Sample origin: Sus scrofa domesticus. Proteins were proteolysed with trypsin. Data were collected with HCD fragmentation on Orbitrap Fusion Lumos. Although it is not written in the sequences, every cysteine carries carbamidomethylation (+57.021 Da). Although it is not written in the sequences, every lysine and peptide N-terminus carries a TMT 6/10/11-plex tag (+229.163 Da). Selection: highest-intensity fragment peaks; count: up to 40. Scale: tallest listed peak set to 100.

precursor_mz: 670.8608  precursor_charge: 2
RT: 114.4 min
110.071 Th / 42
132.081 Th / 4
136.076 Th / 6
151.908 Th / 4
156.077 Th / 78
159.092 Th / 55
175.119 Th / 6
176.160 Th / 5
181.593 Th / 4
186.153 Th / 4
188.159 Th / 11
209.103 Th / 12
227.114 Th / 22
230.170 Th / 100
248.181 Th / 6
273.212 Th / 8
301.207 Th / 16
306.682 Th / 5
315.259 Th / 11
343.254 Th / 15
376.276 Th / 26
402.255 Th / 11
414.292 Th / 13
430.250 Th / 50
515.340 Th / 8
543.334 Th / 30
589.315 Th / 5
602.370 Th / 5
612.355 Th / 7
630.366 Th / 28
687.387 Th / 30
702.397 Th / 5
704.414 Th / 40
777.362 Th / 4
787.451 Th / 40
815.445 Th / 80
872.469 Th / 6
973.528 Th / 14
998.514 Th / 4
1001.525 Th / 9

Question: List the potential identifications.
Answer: AELSGQWLAH (99%)

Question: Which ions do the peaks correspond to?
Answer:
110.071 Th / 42 immonium H
132.081 Th / 4 unknown
136.076 Th / 6 unknown
151.908 Th / 4 unknown
156.077 Th / 78 y1+
159.092 Th / 55 immonium W
175.119 Th / 6 unknown
176.160 Th / 5 unknown
181.593 Th / 4 unknown
186.153 Th / 4 unknown
188.159 Th / 11 unknown
209.103 Th / 12 y2-H2O+
227.114 Th / 22 y2+
230.170 Th / 100 intact tag
248.181 Th / 6 unknown
273.212 Th / 8 a1+
301.207 Th / 16 b1+
306.682 Th / 5 unknown
315.259 Th / 11 unknown
343.254 Th / 15 unknown
376.276 Th / 26 unknown
402.255 Th / 11 a2+
414.292 Th / 13 unknown
430.250 Th / 50 b2+
515.340 Th / 8 a3+
543.334 Th / 30 b3+
589.315 Th / 5 unknown
602.370 Th / 5 a4+
612.355 Th / 7 b4-H2O+
630.366 Th / 28 b4+
687.387 Th / 30 b5+
702.397 Th / 5 unknown
704.414 Th / 40 unknown
777.362 Th / 4 unknown
787.451 Th / 40 a6+
815.445 Th / 80 b6+
872.469 Th / 6 unknown
973.528 Th / 14 a7+
998.514 Th / 4 unknown
1001.525 Th / 9 b7+

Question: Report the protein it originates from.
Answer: Exocyst complex component 2 (EXOC2, A0A8D1KWR2), residues 541 to 550 (shared; other genes: 1).

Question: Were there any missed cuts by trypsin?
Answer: Missed cleavages: none.

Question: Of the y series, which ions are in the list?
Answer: y1 and y2.